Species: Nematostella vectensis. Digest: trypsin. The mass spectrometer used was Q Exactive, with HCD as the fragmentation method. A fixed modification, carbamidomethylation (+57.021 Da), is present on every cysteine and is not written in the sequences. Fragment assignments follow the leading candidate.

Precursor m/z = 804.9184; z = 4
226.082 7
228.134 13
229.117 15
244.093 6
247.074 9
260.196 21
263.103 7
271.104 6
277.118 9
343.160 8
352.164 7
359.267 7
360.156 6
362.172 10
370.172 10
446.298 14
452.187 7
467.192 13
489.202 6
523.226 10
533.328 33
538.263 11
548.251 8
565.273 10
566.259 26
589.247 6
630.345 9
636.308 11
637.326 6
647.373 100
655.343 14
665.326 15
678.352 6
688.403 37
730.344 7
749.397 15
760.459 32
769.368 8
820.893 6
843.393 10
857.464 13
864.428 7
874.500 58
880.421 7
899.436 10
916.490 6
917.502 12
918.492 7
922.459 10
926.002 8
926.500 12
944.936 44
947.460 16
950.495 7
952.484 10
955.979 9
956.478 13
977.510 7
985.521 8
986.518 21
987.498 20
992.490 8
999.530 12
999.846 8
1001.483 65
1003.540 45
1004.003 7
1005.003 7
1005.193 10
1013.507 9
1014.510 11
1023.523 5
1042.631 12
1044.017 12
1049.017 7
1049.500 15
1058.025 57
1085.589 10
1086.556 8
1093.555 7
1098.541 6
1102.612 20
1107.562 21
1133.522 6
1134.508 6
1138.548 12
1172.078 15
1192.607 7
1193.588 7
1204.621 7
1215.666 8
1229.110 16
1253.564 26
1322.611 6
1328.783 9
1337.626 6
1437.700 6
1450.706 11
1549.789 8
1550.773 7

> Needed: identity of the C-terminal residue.
Lysine [K].

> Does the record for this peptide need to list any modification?
No, none to report.

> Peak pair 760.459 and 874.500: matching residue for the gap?
The difference is 114.041, which corresponds to asparagine (N), residue mass 114.043.

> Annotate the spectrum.
y2 +LK at 260.196, y3 +V at 359.267, y4 +S at 446.298, y5 +S at 533.328, y6 +N at 647.373, y7 +L at 760.459, y8 +N at 874.500, y9 +E at 1003.540, y10 +V at 1102.612, y12 +LI at 1328.783, y17++ at 926.002, y25+++ at 917.502, b3 +GFF at 352.164, b4 +D at 467.192, b5 +V at 566.259, b6 +V at 665.326, b8 +KE at 922.459, b9 +T at 1023.523, b10 +D at 1138.548, b11 +D at 1253.564, b13 +IA at 1437.700, b16++ +GQH at 880.421, b17++ +E at 944.936, b18++ +L at 1001.483, b19++ +I at 1058.025, b20++ +V at 1107.562, b21++ +E at 1172.078, b22++ +N at 1229.110, y6-NH3 at 630.345, y8-NH3 at 857.464, y9-H2O at 985.521, y9-NH3 at 986.518, y10-NH3 at 1085.589, b5-H2O at 548.251, b18-H2O++ at 992.490, b19-H2O++ at 1049.017, b19-NH3++ at 1049.500, b20-H2O++ at 1098.541, a5 at 538.263, int EN-H2O at 226.082, int NL at 228.134, int DI at 229.117, int EN at 244.093, int FD at 263.103, int VEN at 343.160, int FDV at 362.172, int GQHE at 452.187, y17++ isotope at 926.500

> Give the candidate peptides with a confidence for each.
GFFDVVKETDDIAGQHELIVENLNSSVLK (confident)

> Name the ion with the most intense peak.
The peak at m/z 647.373 belongs to y6, i.e. the last 6 residues (NSSVLK), charge 1+.

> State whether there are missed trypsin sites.
n = 1; after K7.

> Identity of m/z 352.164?
m/z 352.164, ion b3, the first 3 residues (GFF), charge 1+.

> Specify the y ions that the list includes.
y2, y3, y4, y5, y6, y7, y8, y9, y10, y12, y17 and y25.